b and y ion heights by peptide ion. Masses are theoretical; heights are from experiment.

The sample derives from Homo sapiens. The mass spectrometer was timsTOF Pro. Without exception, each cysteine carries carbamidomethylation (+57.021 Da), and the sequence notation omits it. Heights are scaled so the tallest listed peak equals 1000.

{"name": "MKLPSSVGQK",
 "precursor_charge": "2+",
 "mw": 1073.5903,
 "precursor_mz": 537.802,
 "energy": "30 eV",
 "mass_to_charge": [260.143, 332.193, 373.227, 431.261, 518.293, 605.325, 702.378, 743.412, 815.462, 943.557],
 "rel": [525, 300, 395, 73, 317, 184, 1000, 123, 244, 121],
 "assignment": ["b2", "y3", "b3", "y4", "y5", "y6", "y7", "b7", "y8", "y9"]}

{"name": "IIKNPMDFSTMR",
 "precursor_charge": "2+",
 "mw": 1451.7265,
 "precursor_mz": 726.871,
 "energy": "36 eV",
 "mass_to_charge": [407.207, 469.313, 494.239, 641.308, 697.407, 756.334, 887.375, 984.428, 1098.471, 1226.566],
 "rel": [291, 988, 442, 1000, 133, 467, 176, 394, 358, 563],
 "assignment": ["y3", "b4", "y4", "y5", "b6", "y6", "y7", "y8", "y9", "y10"]}

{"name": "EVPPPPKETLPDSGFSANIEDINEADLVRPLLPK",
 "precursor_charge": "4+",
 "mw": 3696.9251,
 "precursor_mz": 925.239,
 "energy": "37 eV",
 "mass_to_charge": [326.171, 488.261, 682.898, 723.488, 739.440, 796.954, 861.475, 874.467, 875.438, 918.017, 935.640, 975.039, 975.515, 1010.557, 1054.073, 1088.599, 1111.037, 1121.704, 1127.608, 1156.118, 1185.651, 1305.674],
 "rel": [752, 447, 433, 163, 482, 1000, 270, 156, 638, 752, 177, 646, 546, 567, 766, 262, 553, 411, 461, 738, 234, 631],
 "assignment": ["b3", "b9++", "y12++", "y6", "y13++", "y14++", "y15++", "b8", "b17++", "y16++", "y8", "y17++", "b9", "y18++", "y19++", "b10", "b21++", "y10", "y20++", "y21++", "b11", "y24++"]}

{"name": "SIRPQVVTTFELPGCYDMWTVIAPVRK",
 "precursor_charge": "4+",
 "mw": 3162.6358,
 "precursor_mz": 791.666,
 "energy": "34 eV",
 "mass_to_charge": [285.690, 291.672, 357.224, 390.740, 402.282, 441.264, 491.788, 499.335, 565.322, 570.372, 582.336, 629.843, 681.404, 683.456, 686.385, 780.473, 782.525, 819.910, 843.438, 848.421, 881.520, 883.572, 896.947, 953.489, 982.568, 1018.011, 1069.652, 1129.636, 1192.593, 1200.692, 1241.101, 1258.679, 1371.763],
 "rel": [803, 545, 449, 584, 298, 455, 629, 511, 382, 697, 865, 393, 972, 427, 371, 101, 219, 219, 494, 365, 281, 146, 1000, 427, 337, 393, 303, 73, 303, 129, 174, 287, 236],
 "assignment": ["y5++", "b5++", "b3", "b7++", "y3", "b8++", "b9++", "y4", "b10++", "y5", "b5", "b11++", "b6", "y6", "b12++", "b7", "y7", "y13++", "b15++", "y14++", "b8", "y8", "y15++", "y16++", "b9", "y17++", "y9", "b10", "y20++", "y10", "b21++", "b11", "b12"]}

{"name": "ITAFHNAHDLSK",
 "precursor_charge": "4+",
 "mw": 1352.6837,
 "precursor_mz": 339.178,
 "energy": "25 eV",
 "mass_to_charge": [347.229, 462.256, 599.315, 670.352, 784.395],
 "rel": [1000, 885, 917, 479, 417],
 "assignment": ["y3", "y4", "y5", "y6", "y7"]}

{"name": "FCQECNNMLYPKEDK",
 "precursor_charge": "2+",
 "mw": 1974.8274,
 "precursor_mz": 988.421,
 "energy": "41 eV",
 "mass_to_charge": [308.106, 565.208, 616.330, 779.393, 892.477],
 "rel": [979, 660, 979, 1000, 617],
 "assignment": ["b2", "b4", "y5", "y6", "y7"]}

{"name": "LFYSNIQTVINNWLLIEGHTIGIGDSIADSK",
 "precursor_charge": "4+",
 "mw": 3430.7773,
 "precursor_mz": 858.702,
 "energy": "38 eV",
 "mass_to_charge": [234.145, 261.160, 349.172, 420.209, 424.223, 533.293, 620.325, 625.298, 685.849, 738.382, 750.370, 792.373, 806.912, 863.455, 866.441, 905.457, 962.479, 1013.036, 1066.557, 1070.058, 1075.563, 1127.079, 1128.594, 1176.611, 1183.621],
 "rel": [497, 503, 670, 393, 173, 318, 659, 515, 445, 520, 503, 676, 474, 405, 347, 214, 474, 491, 1000, 382, 260, 225, 653, 324, 607],
 "assignment": ["y2", "b2", "y3", "y4", "b3", "y5", "y6", "b5", "y14++", "b6", "y15++", "y8", "y16++", "y17++", "b7", "y9", "y10", "y19++", "b9", "y20++", "y11", "y21++", "b19++", "y12", "y22++"]}

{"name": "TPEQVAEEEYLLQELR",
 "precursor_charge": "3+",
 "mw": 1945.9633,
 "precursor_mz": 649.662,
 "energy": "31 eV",
 "mass_to_charge": [199.108, 288.203, 329.698, 386.240, 417.246, 456.209, 467.771, 545.304, 555.277, 626.314, 658.388, 755.357, 771.472, 884.400, 934.536, 1013.442, 1063.578, 1176.505, 1192.621, 1289.590],
 "rel": [102, 65, 106, 126, 403, 179, 88, 867, 215, 125, 1000, 163, 470, 92, 119, 415, 80, 154, 54, 77],
 "assignment": ["b2", "y2", "y5++", "y6++", "y3", "b4", "y7++", "y4", "b5", "b6", "y5", "b7", "y6", "b8", "y7", "b9", "y8", "b10", "y9", "b11"]}

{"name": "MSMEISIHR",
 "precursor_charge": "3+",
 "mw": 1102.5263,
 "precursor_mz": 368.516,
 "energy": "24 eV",
 "mass_to_charge": [425.262, 443.234, 512.294, 625.378, 754.421],
 "rel": [1000, 615, 708, 623, 323],
 "assignment": ["y3", "y7++", "y4", "y5", "y6"]}

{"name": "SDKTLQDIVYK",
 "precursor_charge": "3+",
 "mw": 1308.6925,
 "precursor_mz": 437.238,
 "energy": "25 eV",
 "mass_to_charge": [310.176, 331.161, 409.245, 432.209, 522.329, 545.293, 554.324, 611.838, 637.356, 673.352, 788.378, 878.498],
 "rel": [862, 521, 732, 439, 512, 521, 1000, 691, 342, 431, 406, 244],
 "assignment": ["y2", "b3", "y3", "b4", "y4", "b5", "y9++", "y10++", "y5", "b6", "b7", "y7"]}